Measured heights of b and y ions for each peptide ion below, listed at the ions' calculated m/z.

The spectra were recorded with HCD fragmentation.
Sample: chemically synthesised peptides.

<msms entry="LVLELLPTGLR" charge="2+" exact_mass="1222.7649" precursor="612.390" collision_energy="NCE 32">
<mz>175.12 213.16 272.17 326.24 345.22 446.27 455.29 543.32 568.37 656.41 681.45 769.49 898.54 1011.62 1110.69</mz>
<intensity>40 550 40 120 20 20 190 1000 90 400 10 410 320 490 20</intensity>
<assignment>"y1" "b2" "y5^2" "b3" "y3" "y4" "b4" "y5" "b5" "y6" "b6" "y7" "y8" "y9" "y10"</assignment>
</msms>

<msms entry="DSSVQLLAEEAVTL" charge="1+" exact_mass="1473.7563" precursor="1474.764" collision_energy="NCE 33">
<mz>290.10 389.17 517.23 630.31 743.39 814.43 943.47 1072.52 1143.55</mz>
<intensity>130 380 570 1000 660 430 220 120 70</intensity>
<assignment>"b3" "b4" "b5" "b6" "b7" "b8" "b9" "b10" "b11"</assignment>
</msms>

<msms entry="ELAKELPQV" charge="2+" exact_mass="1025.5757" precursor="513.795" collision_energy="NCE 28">
<mz>118.09 243.13 246.14 314.17 343.20 391.23 442.27 455.26 456.28 571.31 684.39 713.42 781.45 784.46 909.50</mz>
<intensity>364 250 159 45 1000 91 227 68 45 114 636 114 182 477 250</intensity>
<assignment>"y1" "b2" "y2" "b3" "y3" "b7^2" "b4" "b8^2" "y4" "b5" "b6" "y6" "b7" "y7" "b8"</assignment>
</msms>

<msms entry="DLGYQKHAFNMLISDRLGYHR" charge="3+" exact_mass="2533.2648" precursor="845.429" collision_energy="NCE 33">
<mz>175.12 229.12 286.14 401.23 449.20 502.26 532.26 558.80 577.26 587.79 645.35 680.86 737.88 801.45 811.42 846.94 913.45 915.47 916.47 979.51 1043.54 1125.07 1153.58 1180.58</mz>
<intensity>391 174 304 159 72 43 29 14 29 29 43 29 58 116 246 536 29 1000 174 348 145 29 72 29</intensity>
<assignment>"y1" "b2" "b3" "y6^2" "b4" "y8^2" "y4" "y9^2" "b5" "b10^2" "y5" "y11^2" "y12^2" "y6" "y13^2" "y14^2" "b8" "y15^2" "y7" "y16^2" "y17^2" "y18^2" "y19^2" "b20^2"</assignment>
</msms>

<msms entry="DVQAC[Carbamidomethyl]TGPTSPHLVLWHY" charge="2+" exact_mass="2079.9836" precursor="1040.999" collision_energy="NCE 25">
<mz>215.10 319.14 343.16 414.20 505.22 574.23 618.30 675.28 717.37 732.30 754.39 830.46 834.40 869.92 933.95 950.46 967.51 983.49 1064.57 1151.60 1349.70 1364.63 1406.72 1463.69 1507.77</mz>
<intensity>190 1000 930 940 420 250 730 200 330 320 220 130 740 950 800 820 110 360 850 290 550 140 440 180 240</intensity>
<assignment>"b2" "y2" "b3" "b4" "y3" "b5" "y4" "b6" "y5" "b7" "y13^2" "y6" "y14^2" "y15^2" "y16^2" "b17^2" "y7" "y17^2" "y8" "y9" "y11" "b13" "y12" "b14" "y13"</assignment>
</msms>

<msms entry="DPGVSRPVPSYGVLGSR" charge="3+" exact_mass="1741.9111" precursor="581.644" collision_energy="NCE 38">
<mz>175.12 213.09 262.15 270.11 306.66 319.17 355.19 369.18 404.72 432.26 456.21 468.25 531.32 588.35 612.31 644.36 687.88 737.41 751.41 765.92 808.43 814.45 838.44 935.49 992.52 1034.56 1131.62 1212.60</mz>
<intensity>160 340 40 400 60 320 40 60 10 490 10 60 160 730 50 50 580 240 320 1000 160 40 410 490 60 10 330 80</intensity>
<assignment>"y1" "b2" "y2" "b3" "b6^2" "y3" "b7^2" "b4" "b8^2" "y4" "b5" "y9^2" "y5" "y6" "b6" "y12^2" "y13^2" "y14^2" "y7" "y15^2" "b8" "y16^2" "y8" "y9" "b10" "y10" "y11" "b12"</assignment>
</msms>

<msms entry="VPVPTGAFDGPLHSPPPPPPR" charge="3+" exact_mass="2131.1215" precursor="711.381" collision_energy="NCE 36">
<mz>175.12 197.13 233.64 272.17 282.17 296.20 330.70 369.22 379.22 393.25 466.28 491.27 563.33 596.34 622.36 624.85 660.38 682.36 755.89 757.44 791.41 819.92 844.47 870.45 884.45 918.97 941.47 968.51 981.53 1094.61 1151.61 1191.66 1248.68 1363.71 1375.70 1510.78</mz>
<intensity>50 850 30 20 120 90 150 100 160 10 190 20 400 20 10 80 360 10 30 1000 10 40 440 50 20 130 30 10 140 20 30 50 110 40 10 20</intensity>
<assignment>"y1" "b2" "y4^2" "y2" "y5^2" "b3" "y6^2" "y3" "y7^2" "b4" "y4" "y9^2" "y5" "y11^2" "b7" "y12^2" "y6" "y13^2" "y14^2" "y7" "y15^2" "y16^2" "y8" "y17^2" "b9" "y18^2" "b10" "y19^2" "y9" "y10" "b12" "y11" "y12" "y13" "b14" "y14"</assignment>
</msms>